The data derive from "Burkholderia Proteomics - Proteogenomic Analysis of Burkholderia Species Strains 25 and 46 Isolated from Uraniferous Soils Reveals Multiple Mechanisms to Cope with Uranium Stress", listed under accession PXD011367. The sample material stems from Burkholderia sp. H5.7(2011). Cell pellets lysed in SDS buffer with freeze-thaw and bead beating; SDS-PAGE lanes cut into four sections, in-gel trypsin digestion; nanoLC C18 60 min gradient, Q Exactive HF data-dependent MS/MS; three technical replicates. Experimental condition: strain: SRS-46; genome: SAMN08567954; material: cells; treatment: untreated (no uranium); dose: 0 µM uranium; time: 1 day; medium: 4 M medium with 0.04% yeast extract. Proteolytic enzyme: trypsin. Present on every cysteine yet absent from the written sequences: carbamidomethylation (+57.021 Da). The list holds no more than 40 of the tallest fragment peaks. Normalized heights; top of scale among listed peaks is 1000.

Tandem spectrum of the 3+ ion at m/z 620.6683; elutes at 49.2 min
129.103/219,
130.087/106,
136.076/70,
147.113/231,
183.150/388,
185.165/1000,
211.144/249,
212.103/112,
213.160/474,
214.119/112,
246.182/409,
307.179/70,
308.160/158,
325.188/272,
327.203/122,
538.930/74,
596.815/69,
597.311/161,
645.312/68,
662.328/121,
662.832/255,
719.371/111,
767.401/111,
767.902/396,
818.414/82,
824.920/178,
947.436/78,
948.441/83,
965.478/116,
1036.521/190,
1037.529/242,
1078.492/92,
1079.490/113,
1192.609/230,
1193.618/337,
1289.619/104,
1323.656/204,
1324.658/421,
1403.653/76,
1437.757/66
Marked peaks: 147.11: y1 +K, 246.18: y2 +V, 818.41: y6, 965.48: y7 +F, 1036.52: y8 +A, 1192.61: y10 +GV, 596.82: y10^2, 1323.66: y11 +M, 662.33: y11^2, 767.40: y13^2 +PI, 213.16: b2 +IV, 327.20: b3 +N, 129.10: y1-H2O, 130.09: y1-NH3, 308.16: y5-NH3^2, 185.17: a2, 183.15: int(PI-CO), 211.14: int(PI), 212.10: int(NP), 214.12: int(VN), 325.19: int(NPI), 1037.53: y8 isotope, 1193.62: y10 isotope
Best match: IVNPIMGVAFWRDDVK, high
Mods: none | Calculated mass: 1858.9764 Da | Matched intensity: 70% | Bonds covered: 9 of 15 | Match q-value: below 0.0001 | Measured neutral mass: 1858.983 Da